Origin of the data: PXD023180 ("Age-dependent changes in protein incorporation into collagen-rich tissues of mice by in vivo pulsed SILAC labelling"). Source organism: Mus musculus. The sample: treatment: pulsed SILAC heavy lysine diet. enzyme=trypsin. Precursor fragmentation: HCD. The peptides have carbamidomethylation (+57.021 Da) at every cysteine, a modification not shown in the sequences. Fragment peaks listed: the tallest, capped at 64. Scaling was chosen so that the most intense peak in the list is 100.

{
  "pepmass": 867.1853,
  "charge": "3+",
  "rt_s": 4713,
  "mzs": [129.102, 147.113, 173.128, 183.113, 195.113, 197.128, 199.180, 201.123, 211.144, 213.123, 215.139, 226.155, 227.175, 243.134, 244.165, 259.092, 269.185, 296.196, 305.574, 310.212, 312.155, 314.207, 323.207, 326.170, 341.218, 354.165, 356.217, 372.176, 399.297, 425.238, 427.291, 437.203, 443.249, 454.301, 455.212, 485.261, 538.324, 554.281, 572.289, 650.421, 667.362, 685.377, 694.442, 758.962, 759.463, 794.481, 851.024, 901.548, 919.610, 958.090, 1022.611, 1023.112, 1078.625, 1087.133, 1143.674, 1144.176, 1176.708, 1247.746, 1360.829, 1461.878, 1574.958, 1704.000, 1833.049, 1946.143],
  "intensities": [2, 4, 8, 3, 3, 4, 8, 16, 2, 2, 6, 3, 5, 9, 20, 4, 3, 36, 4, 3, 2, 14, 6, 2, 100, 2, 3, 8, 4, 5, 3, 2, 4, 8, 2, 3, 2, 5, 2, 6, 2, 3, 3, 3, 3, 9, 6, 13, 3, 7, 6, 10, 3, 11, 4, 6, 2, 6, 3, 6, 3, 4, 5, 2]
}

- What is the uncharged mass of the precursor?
  2598.534 Da [(m/z − 1.00728) × 3].

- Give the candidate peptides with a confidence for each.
  LSLLEELTLAENQLLRLPVLPPK
How sure: 0.99

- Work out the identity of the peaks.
  129.102 y1-H2O+
147.113 y1+
173.128 a2+
183.113 b2-H2O+
195.113 PP internal
197.128 PV internal
199.180 LL-CO internal
201.123 b2+
211.144 LP internal
215.139 LT internal
226.155 y2-H2O+
227.175 LL internal
243.134 LE internal
244.165 y2+
259.092 EE internal
296.196 b3-H2O+
310.212 LPV internal
314.207 b3+
323.207 y3-H2O+
341.218 y3+
354.165 LEE-H2O internal
356.217 LLE internal
372.176 LEE internal
399.297 a4+
427.291 b4+
443.249 SLLE internal
454.301 y4+
485.261 LLEE internal
538.324 b5-H2O+
650.421 y6+
667.362 b6-H2O+
685.377 b6+
694.442 y12++
758.962 y13++
759.463 y13++ M+1
794.481 y14++
851.024 y15++
901.548 y16++
919.610 y8+
958.090 y17++
1022.611 y18++
1023.112 y18++ M+1
1078.625 y19-NH3++
1087.133 y19++
1143.674 y20++
1144.176 y20++ M+1

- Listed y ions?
  y1, y2, y3, y4, y6, y8, y12, y13, y14, y15, y16, y17, y18, y19 and y20.

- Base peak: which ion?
  m/z: 341.218 | Ion: y3+ | Description: the last 3 residues (PPK), charge 1+

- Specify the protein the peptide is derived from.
  Mimecan (Ogn, Q62000), residues 166 to 188.

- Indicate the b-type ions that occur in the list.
  b2, b3, b4 and b6.